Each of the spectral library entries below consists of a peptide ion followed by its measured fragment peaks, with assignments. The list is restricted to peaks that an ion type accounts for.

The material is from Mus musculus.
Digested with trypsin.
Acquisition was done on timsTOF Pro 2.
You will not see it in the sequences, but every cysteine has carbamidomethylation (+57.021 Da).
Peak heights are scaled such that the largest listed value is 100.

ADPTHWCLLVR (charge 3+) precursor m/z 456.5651
Mz 387.2052; intensity 14.2; annotation int(CLL)
Mz 387.2733; intensity 27.1; annotation y3
Mz 500.3524; intensity 40.2; annotation y4
Mz 522.2399; intensity 12.3; annotation b5
Mz 542.7903; intensity 12.2; annotation y8^2
Mz 660.3874; intensity 56.0; annotation y5
Mz 846.4645; intensity 100.0; annotation y6
Mz 983.5157; intensity 20.8; annotation y7
Assignment confidence: near certain

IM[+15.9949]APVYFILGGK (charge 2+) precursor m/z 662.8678
Mz 197.1294; intensity 7.1; annotation b2-CH4SO
Mz 261.1245; intensity 33.2; annotation b2
Mz 261.1494; intensity 12.0; annotation y3
Mz 268.1617; intensity 11.0; annotation b3-CH4SO
Mz 311.1354; intensity 5.4; annotation int(YF)
Mz 314.1545; intensity 5.7; annotation b3-H2O
Mz 332.1617; intensity 29.9; annotation b3
Mz 360.1919; intensity 19.1; annotation int(PVY)
Mz 374.2369; intensity 14.8; annotation y4
Mz 410.2050; intensity 8.3; annotation int(VYF)
Mz 424.2196; intensity 6.2; annotation int(YFI)
Mz 431.2267; intensity 5.8; annotation int(APVY)
Mz 487.3229; intensity 20.6; annotation y5
Mz 497.2864; intensity 29.5; annotation y9^2
Mz 507.2568; intensity 25.2; annotation int(PVYF)
Mz 537.3037; intensity 8.3; annotation int(YFIL)
Mz 620.3401; intensity 15.5; annotation int(PVYFI)
Mz 630.8682; intensity 14.8; annotation p-CH4SO^2
Mz 634.3881; intensity 27.4; annotation y6
Mz 733.4276; intensity 19.3; annotation int(PVYFIL)
Mz 797.4524; intensity 43.8; annotation y7
Mz 838.4116; intensity 7.6; annotation b7
Mz 887.5014; intensity 4.8; annotation b8-CH4SO
Mz 896.5230; intensity 18.8; annotation y8
Mz 993.5758; intensity 100.0; annotation y9
Mz 1064.6139; intensity 90.8; annotation y10
Mz 1147.6438; intensity 9.1; annotation y11-CH4SO
Assignment confidence: near certain